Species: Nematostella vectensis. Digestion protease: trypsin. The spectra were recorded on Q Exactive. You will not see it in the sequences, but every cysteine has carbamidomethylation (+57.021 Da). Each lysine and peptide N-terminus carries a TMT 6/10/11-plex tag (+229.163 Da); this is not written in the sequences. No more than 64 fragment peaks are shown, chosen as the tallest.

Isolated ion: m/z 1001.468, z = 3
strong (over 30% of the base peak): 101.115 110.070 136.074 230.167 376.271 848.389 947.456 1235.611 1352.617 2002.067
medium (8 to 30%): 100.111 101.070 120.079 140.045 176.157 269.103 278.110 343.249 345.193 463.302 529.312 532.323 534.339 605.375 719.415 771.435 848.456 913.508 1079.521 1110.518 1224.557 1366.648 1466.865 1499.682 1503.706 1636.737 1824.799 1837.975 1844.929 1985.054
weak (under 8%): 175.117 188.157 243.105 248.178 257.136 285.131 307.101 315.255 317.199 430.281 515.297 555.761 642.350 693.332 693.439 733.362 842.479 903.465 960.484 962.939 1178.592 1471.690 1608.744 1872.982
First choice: DGLW[+31.9898]DVYNQFHMGVCAENAASK - 0.90
Mods: dioxidation on W4
Formula: C125[13C]8H198N32[15N]2O41S2
Calculated monoisotopic mass: 3001.4104 Da
Matched intensity: 70%
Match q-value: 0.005
Source protein: acetyl-CoA C-acetyltransferase (NEMVEDRAFT_v1g239738, A7RPB4)
Residues: 145-166
Neutral mass: 3001.382 Da
Residues the ladder does not order: G2-L3, C15-A16
Annotation:
101.070	Q immonium
110.070	H immonium
120.079	F immonium
136.074	Y immonium
230.167	whole tag
243.105	int(NQ)
257.136	int(FH-CO)
269.103	int(HM)
278.110	int(YN)
285.131	int(FH)
317.199	a1
345.193	b1
376.271	y1
463.302	y2
515.297	b3
534.339	y3
605.375	y4
719.415	y5
733.362	b4
848.389	b5
848.456	y6
947.456	b6
1079.521	y8
1110.518	b7
1178.592	y9
1224.557	b8
1235.611	y10
1352.617	b9
1366.648	y11
1471.690	a10
1499.682	b10
1503.706	y12
1608.744	a11
1636.737	b11
1824.799	b13